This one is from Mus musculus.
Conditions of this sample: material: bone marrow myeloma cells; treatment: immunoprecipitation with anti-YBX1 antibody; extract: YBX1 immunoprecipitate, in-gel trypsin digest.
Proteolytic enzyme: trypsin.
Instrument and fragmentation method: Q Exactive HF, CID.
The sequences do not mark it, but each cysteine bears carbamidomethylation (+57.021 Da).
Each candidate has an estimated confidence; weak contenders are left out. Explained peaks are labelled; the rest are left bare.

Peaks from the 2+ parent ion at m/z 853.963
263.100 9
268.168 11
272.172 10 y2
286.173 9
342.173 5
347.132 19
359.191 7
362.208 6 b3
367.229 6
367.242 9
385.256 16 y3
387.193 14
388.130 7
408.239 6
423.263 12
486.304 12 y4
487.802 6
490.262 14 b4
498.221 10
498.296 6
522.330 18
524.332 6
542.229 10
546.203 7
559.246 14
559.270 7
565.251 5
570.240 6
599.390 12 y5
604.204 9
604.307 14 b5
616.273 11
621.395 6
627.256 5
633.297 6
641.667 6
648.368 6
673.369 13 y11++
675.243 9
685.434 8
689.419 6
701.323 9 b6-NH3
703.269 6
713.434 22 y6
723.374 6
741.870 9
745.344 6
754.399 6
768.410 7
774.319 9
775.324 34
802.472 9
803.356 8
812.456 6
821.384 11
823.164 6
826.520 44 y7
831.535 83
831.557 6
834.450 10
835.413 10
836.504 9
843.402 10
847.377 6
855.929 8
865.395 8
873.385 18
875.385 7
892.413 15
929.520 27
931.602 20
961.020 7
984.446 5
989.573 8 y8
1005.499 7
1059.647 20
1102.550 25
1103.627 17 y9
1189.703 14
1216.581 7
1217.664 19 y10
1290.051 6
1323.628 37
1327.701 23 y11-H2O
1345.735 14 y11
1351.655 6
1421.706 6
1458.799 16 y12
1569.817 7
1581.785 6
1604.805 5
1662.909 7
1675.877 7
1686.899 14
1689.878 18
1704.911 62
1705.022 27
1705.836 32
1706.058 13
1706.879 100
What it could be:
* TFIQNNYLNLTLPR	99%
Modified residues: none; Elemental formula: C78H123N21O22; Calculated monoisotopic mass: 1705.9152 Da; Bond coverage: 11 of 13; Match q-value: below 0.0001; Organism: Mus musculus; Measured neutral mass: 1705.911 Da